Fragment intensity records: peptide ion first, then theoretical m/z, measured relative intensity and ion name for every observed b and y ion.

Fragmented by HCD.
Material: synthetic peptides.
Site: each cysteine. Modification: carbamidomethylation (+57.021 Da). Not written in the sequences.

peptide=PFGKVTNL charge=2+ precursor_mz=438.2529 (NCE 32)
132.10 | 42 (y1)
245.13 | 52 (b2)
246.14 | 30 (y2)
302.15 | 23 (b3)
315.68 | 10 (b6²⁺)
347.19 | 17 (y3)
372.71 | 9 (b7²⁺)
430.24 | 42 (b4)
446.26 | 10 (y4)
529.31 | 28 (b5)
574.36 | 14 (y5)
630.36 | 29 (b6)
631.38 | 100 (y6)
744.40 | 16 (b7)
778.45 | 98 (y7)

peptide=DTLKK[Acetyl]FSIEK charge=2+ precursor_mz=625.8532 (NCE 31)
147.11 | 100 (y1)
217.08 | 16 (b2)
276.16 | 46 (y2)
461.27 | 39 (y7²⁺)
476.27 | 14 (y4)
517.82 | 39 (y8²⁺)
568.34 | 57 (y9²⁺)
623.34 | 34 (y5)
628.37 | 17 (b5)
775.43 | 17 (b6)
793.45 | 74 (y6)
862.47 | 17 (b7)

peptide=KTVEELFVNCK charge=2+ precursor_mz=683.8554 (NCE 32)
147.11 | 18 (y1)
230.15 | 24 (b2)
307.14 | 74 (y2)
329.22 | 13 (b3)
421.19 | 100 (y3)
458.26 | 10 (b4)
520.25 | 56 (y4)
569.28 | 6 (y9²⁺)
587.30 | 13 (b5)
610.80 | 3 (b10²⁺)
667.32 | 66 (y5)
700.39 | 24 (b6)
780.41 | 45 (y6)
847.46 | 26 (b7)
909.45 | 39 (y7)
946.52 | 26 (b8)
1038.49 | 55 (y8)
1060.57 | 11 (b9)
1137.56 | 63 (y9)
1220.60 | 11 (b10)
1238.61 | 56 (y10)

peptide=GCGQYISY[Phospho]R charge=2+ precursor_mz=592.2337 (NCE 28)
175.12 | 6 (y1)
218.06 | 40 (b2)
275.08 | 7 (b3)
403.14 | 9 (b4)
418.15 | 7 (y2)
505.18 | 70 (y3)
563.72 | 6 (y8²⁺)
566.20 | 15 (b5)
618.26 | 67 (y4)
679.29 | 2 (b6)
781.33 | 100 (y5)
909.39 | 4 (y6)
966.41 | 79 (y7)

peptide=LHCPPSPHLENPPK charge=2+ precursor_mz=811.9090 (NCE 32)
147.11 | 3 (y1)
244.17 | 10 (y2)
251.15 | 100 (b2)
341.22 | 31 (y3)
411.18 | 95 (b3)
455.26 | 5 (y4)
466.25 | 3 (y8²⁺)
558.30 | 3 (y10²⁺)
584.30 | 4 (y5)
606.82 | 23 (y11²⁺)
641.80 | 2 (b11²⁺)
686.84 | 16 (y12²⁺)
690.33 | 3 (b12²⁺)
697.39 | 3 (y6)
755.37 | 5 (y13²⁺)
789.37 | 2 (b7)
834.45 | 2 (y7)
926.43 | 2 (b8)
931.50 | 13 (y8)
1018.53 | 6 (y9)
1115.58 | 14 (y10)
1168.56 | 2 (b10)
1212.64 | 93 (y11)
1282.60 | 9 (b11)
1372.67 | 23 (y12)

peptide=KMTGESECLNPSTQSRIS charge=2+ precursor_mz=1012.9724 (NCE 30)
260.14 | 7 (b2)
361.19 | 5 (b3)
375.24 | 4 (y3)
418.21 | 2 (b4)
462.27 | 11 (y4)
547.25 | 12 (b5)
590.33 | 10 (y5)
634.29 | 6 (b6)
691.37 | 9 (y6)
763.33 | 9 (b7)
778.41 | 6 (y7)
875.46 | 100 (y8)
883.40 | 5 (y16²⁺)
903.91 | 14 (b16²⁺)
923.36 | 5 (b8)
948.92 | 5 (y17²⁺)
960.45 | 20 (b17²⁺)
989.50 | 38 (y9)
1036.44 | 13 (b9)
1102.59 | 10 (y10)
1150.49 | 26 (b10)
1262.62 | 14 (y11)
1391.66 | 5 (y12)
1478.69 | 8 (y13)

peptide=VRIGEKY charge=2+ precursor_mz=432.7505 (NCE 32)
182.08 | 46 (y1)
256.18 | 19 (b2)
278.17 | 1 (b5²⁺)
310.18 | 10 (y2)
342.21 | 2 (b6²⁺)
369.26 | 3 (b3)
426.28 | 18 (b4)
496.24 | 1 (y4)
555.32 | 100 (b5)
609.32 | 3 (y5)
683.42 | 54 (b6)
765.43 | 16 (y6)

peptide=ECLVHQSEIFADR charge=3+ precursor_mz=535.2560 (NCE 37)
175.12 | 61 (y1)
254.63 | 4 (y4²⁺)
290.08 | 8 (b2)
290.15 | 9 (y2)
361.18 | 44 (y3)
403.16 | 4 (b3)
508.25 | 100 (y4)
551.77 | 23 (y9²⁺)
601.30 | 2 (y10²⁺)
621.34 | 34 (y5)
639.29 | 5 (b5)
750.38 | 14 (y6)
837.41 | 37 (y7)
854.38 | 4 (b7)
965.47 | 36 (y8)
983.43 | 3 (b8)
1102.53 | 8 (y9)

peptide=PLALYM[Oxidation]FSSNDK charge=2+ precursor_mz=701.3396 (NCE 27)
147.11 | 9 (y1)
211.14 | 74 (b2)
262.14 | 7 (y2)
282.18 | 100 (b3)
376.18 | 5 (y3)
395.27 | 29 (b4)
463.21 | 12 (y4)
504.21 | 5 (y8²⁺)
550.25 | 15 (y5)
558.33 | 11 (b5)
560.75 | 5 (y9²⁺)
596.27 | 5 (y10²⁺)
652.81 | 6 (y11²⁺)
697.32 | 25 (y6)
705.36 | 6 (b6)
844.35 | 28 (y7)
852.43 | 5 (b7)
939.46 | 2 (b8)
1007.41 | 64 (y8)
1120.50 | 38 (y9)
1191.54 | 78 (y10)
1255.57 | 3 (b11)
1304.62 | 14 (y11)

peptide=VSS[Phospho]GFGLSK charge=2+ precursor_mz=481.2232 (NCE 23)
147.11 | 30 (y1)
187.11 | 49 (b2)
234.14 | 20 (y2)
347.23 | 3 (y3)
354.11 | 7 (b3)
404.25 | 20 (y4)
431.69 | 32 (y8²⁺)
551.32 | 7 (y5)
558.20 | 2 (b5)
608.34 | 24 (y6)
775.34 | 74 (y7)
862.37 | 100 (y8)